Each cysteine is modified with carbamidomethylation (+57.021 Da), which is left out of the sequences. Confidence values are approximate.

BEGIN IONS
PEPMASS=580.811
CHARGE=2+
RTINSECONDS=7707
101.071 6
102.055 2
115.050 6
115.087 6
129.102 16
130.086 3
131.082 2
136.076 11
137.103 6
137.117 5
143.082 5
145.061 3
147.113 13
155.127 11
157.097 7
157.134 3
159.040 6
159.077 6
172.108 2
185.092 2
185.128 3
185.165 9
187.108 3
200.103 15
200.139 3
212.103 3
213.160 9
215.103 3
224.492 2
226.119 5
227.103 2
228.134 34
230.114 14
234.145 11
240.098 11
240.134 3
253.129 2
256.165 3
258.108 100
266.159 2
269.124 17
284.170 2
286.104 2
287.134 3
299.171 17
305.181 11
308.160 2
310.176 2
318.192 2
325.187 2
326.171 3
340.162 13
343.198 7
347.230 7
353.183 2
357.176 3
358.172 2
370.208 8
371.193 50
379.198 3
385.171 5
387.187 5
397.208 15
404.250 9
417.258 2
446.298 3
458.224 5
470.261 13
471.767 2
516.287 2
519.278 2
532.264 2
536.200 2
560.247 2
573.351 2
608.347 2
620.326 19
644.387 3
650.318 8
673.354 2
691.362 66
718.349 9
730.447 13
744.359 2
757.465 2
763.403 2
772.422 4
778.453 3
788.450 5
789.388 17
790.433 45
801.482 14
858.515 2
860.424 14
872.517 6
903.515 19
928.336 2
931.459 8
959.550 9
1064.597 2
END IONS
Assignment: (+43.01)-DVLVATDVASK
Chance of being right: 0.99
Theoretical neutral mass: 1159.6085 Da | Intensity explained: 53% | From protein: Probable ATP-dependent RNA helicase DDX41 (DDX41, Q9UJV9) | Location: 484-494
Explained peaks: 147.11 [y1 +K]; 234.15 [y2 +S]; 305.18 [y3 +A]; 404.25 [y4 +V]; 519.28 [y5 +D]; 620.33 [y6 +T]; 691.36 [y7 +A]; 790.43 [y8 +V]; 903.52 [y9 +L]; 159.04 [b1 +(+43.01)-D]; 258.11 [b2 +V]; 371.19 [b3 +L]; 470.26 [b4 +V]; 129.10 [y1-H2O]; 130.09 [y1-NH3]; 673.35 [y7-H2O]; 772.42 [y8-H2O]; 240.10 [b2-H2O]; 353.18 [b3-H2O]; 230.11 [a2]; 343.20 [a3]; 131.08 [int(AS-CO)]; 159.08 [int(AS)]; 185.17 [int(VL-CO)]; 187.11 [int(DV-CO)]; 213.16 [int(VL)]; 215.10 [int(DV)]; 387.19 [int(VATD)]

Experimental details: Taxonomy: Homo sapiens. Sample details: material: cells; strain: 143B.TK- and its rho0 derivative (mixed); method: SILAC labelling, Q Exactive; silac mix: rho0 cells versus parental 143B.TK- cells. Digestion was done with trypsin. Note that fragmentation was by HCD.